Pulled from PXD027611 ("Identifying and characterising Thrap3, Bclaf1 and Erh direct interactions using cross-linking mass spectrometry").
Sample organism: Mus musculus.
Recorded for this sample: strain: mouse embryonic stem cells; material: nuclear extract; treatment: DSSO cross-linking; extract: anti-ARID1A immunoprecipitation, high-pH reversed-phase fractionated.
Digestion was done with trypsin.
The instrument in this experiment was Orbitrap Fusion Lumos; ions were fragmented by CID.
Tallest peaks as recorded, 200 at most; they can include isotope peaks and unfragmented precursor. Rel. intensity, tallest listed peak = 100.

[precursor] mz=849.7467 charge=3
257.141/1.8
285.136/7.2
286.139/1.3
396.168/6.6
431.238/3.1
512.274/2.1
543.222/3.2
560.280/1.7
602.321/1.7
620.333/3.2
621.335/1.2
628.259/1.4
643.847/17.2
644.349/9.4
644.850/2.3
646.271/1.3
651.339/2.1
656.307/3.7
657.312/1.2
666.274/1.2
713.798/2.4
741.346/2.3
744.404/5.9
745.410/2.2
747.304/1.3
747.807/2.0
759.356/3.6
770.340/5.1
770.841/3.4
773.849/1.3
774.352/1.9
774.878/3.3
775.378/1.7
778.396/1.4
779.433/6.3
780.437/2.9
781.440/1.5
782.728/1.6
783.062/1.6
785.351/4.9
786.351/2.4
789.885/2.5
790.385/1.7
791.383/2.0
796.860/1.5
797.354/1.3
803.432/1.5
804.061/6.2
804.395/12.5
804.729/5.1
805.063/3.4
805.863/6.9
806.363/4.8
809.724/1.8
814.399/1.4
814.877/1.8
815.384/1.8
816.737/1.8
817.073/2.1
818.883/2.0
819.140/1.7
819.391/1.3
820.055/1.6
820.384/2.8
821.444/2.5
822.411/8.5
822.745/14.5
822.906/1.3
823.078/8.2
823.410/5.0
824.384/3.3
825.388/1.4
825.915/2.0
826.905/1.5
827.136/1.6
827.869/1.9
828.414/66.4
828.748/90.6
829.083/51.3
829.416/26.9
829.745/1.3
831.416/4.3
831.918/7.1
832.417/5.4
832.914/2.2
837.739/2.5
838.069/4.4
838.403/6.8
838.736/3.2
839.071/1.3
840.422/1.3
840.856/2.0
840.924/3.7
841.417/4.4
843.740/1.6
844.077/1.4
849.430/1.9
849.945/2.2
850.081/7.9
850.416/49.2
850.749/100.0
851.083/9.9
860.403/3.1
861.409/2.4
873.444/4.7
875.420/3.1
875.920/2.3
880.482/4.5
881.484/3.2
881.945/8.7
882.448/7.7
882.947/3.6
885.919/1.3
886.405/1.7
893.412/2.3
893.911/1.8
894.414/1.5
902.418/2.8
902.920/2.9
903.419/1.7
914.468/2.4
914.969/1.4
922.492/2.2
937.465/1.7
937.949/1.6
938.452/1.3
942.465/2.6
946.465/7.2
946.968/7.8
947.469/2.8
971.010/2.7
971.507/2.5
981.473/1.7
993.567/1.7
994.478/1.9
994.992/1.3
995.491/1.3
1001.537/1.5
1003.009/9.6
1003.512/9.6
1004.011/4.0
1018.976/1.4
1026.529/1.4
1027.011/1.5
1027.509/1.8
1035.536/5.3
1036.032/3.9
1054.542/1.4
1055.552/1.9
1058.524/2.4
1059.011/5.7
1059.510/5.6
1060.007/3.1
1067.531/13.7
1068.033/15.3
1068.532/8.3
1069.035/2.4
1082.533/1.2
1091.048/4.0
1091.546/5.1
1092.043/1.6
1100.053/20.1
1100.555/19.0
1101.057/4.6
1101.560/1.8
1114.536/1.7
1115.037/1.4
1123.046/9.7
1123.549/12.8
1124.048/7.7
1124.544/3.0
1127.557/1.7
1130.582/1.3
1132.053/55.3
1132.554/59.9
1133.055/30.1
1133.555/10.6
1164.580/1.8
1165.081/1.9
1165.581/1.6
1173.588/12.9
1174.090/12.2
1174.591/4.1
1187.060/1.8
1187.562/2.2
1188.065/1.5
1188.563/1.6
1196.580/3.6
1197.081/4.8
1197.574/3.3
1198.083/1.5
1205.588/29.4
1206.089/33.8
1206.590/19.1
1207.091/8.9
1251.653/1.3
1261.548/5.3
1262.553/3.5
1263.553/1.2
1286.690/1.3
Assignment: HFEELETIM[Oxidation]DREKEALEQQR, probability 0.99
Precursor error: +4.4 ppm
Matched intensity: 66%
Bonds covered: 16 of 19
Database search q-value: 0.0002
Taxon: Mus musculus
Residues the ladder does not order: M9-D10, A15-L16
What each peak is:
431.238,y3
560.280,y4
744.404,y6
873.444,y7
1001.537,y8
1130.582,y9
1286.690,y10
643.847,y10^2
774.878,y12^2
831.416,y13^2
881.945,y14^2
946.465,y15^2
1003.009,y16^2
1067.531,y17^2
1132.053,y18^2
1205.588,y19^2
804.061,y19^3
285.136,b2
543.222,b4
656.307,b5
785.351,b6
886.405,b7
1261.548,b10
773.849,b12^2
902.418,b14^2
994.478,b16^2
1187.060,b19^2
822.411,y13-H2O^2
849.945,y14-CH4SO^2
914.468,y15-CH4SO^2
937.465,y15-H2O^2
971.010,y16-CH4SO^2
1035.536,y17-CH4SO^2
1058.524,y17-H2O^2
1100.053,y18-CH4SO^2
1173.588,y19-CH4SO^2
1196.580,y19-H2O^2
396.168,b3-H2O
981.473,b8-H2O
893.412,b14-H2O^2
257.141,a2
828.414,p-CH4SO^3
843.740,p-H2O^3
286.139,b2 isotope
644.349,y10^2 isotope
644.850,y10^2 2nd isotope
657.312,b5 isotope
745.410,y6 isotope
774.352,b12^2 isotope
775.378,y12^2 isotope
786.351,b6 isotope
804.395,y19^3 isotope
804.729,y19^3 2nd isotope
805.063,y19^3 3rd isotope
822.906,y13-H2O^2 isotope
828.748,p-CH4SO^3 isotope
829.083,p-CH4SO^3 2nd isotope
829.416,p-CH4SO^3 3rd isotope
831.918,y13^2 isotope
832.417,y13^2 2nd isotope
832.914,y13^2 3rd isotope
844.077,p-H2O^3 isotope
882.448,y14^2 isotope
882.947,y14^2 2nd isotope
893.911,b14-H2O^2 isotope
894.414,b14-H2O^2 2nd isotope
902.920,b14^2 isotope
903.419,b14^2 2nd isotope
914.969,y15-CH4SO^2 isotope
946.968,y15^2 isotope
947.469,y15^2 2nd isotope
971.507,y16-CH4SO^2 isotope
1003.512,y16^2 isotope
1004.011,y16^2 2nd isotope
1036.032,y17-CH4SO^2 isotope
1068.033,y17^2 isotope
1068.532,y17^2 2nd isotope
1069.035,y17^2 3rd isotope
1100.555,y18-CH4SO^2 isotope
1101.057,y18-CH4SO^2 2nd isotope
1101.560,y18-CH4SO^2 3rd isotope
1132.554,y18^2 isotope
1133.055,y18^2 2nd isotope
1133.555,y18^2 3rd isotope
1174.090,y19-CH4SO^2 isotope
1174.591,y19-CH4SO^2 2nd isotope
1187.562,b19^2 isotope
1188.065,b19^2 2nd isotope
1188.563,b19^2 3rd isotope
1197.081,y19-H2O^2 isotope
1197.574,y19-H2O^2 2nd isotope
1198.083,y19-H2O^2 3rd isotope
1206.089,y19^2 isotope
1206.590,y19^2 2nd isotope
1207.091,y19^2 3rd isotope
1262.553,b10 isotope
1263.553,b10 2nd isotope